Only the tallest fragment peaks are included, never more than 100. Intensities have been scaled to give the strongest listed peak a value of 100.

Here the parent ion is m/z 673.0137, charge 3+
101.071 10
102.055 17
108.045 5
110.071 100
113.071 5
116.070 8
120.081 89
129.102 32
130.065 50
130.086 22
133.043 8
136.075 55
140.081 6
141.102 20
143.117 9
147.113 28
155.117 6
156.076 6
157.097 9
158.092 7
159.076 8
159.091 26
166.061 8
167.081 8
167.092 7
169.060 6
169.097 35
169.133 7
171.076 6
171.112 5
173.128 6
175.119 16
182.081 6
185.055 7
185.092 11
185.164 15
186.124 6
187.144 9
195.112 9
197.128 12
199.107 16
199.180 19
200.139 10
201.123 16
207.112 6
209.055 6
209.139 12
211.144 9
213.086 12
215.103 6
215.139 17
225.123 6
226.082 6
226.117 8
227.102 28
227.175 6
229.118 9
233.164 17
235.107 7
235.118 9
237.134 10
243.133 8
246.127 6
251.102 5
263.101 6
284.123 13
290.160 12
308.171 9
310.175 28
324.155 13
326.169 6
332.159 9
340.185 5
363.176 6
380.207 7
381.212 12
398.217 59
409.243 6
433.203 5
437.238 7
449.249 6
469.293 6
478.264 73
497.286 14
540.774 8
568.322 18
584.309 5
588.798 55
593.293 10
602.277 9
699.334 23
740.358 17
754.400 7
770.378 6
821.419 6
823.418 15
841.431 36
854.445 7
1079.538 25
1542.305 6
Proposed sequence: FLHVAWSPPEIFDPAYK
Confidence in the match: 0.99
PTMs: none | Theoretical neutral mass: 2016.0145 Da | Cleavages seen: 12 of 16 | From protein: Fibronectin type III domain containing protein (Bm4801, A0A4E9F3V9) | Species: Brugia malayi | Residues whose order the peaks leave open: F1-H3, P9-I11
Identified fragments: {"110.071": "Imm-H", "120.081": "Imm-F", "478.264": "y(4)", "398.217": "b(3)", "588.798": "y(10) 2+", "136.075": "Imm-Y", "841.431": "b(7)", "169.097": "int PA", "129.102": "y(1)-H2O", "227.102": "int PE", "147.113": "y(1)", "310.175": "y(2)", "159.091": "Imm-W", "1079.538": "y(9)", "699.334": "int PPEIFD", "130.086": "y(1)-NH3", "141.102": "int PA-CO", "568.322": "b(5)", "102.055": "Imm-E", "740.358": "y(6)", "215.139": "int EI-CO", "233.164": "a(2)", "199.107": "int PE-CO", "823.418": "b(7)-H2O", "497.286": "b(4)", "324.155": "int PPE", "284.123": "int DPA", "209.139": "int HV-CO", "381.212": "y(3)", "213.086": "int DP", "185.092": "int SP", "237.134": "int HV", "593.293": "y(5)", "195.112": "int PP", "332.159": "int PAY", "143.117": "int VA-CO", "308.171": "int HVA", "157.097": "int SP-CO", "602.277": "int PEIFD", "167.081": "int SP-H2O", "243.133": "int EI", "437.238": "int PPEI", "380.207": "b(3)-H2O", "235.107": "int AY", "754.400": "b(6)", "225.123": "int EI-H2O", "469.293": "a(4)", "770.378": "b(13) 2+", "207.112": "int AY-CO", "263.101": "int FD", "171.112": "int VA", "584.309": "int PPEIF", "340.185": "int PEI"}

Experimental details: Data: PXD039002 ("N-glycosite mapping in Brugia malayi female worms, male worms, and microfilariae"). Species sampled: Brugia malayi. Experimental condition: material: microfilariae; time: microfilariae; treatment: PNGase F deglycosylation in 18O water; extract: total tryptic peptides (no enrichment). Proteolysis: trypsin. Setup: Q Exactive, HCD.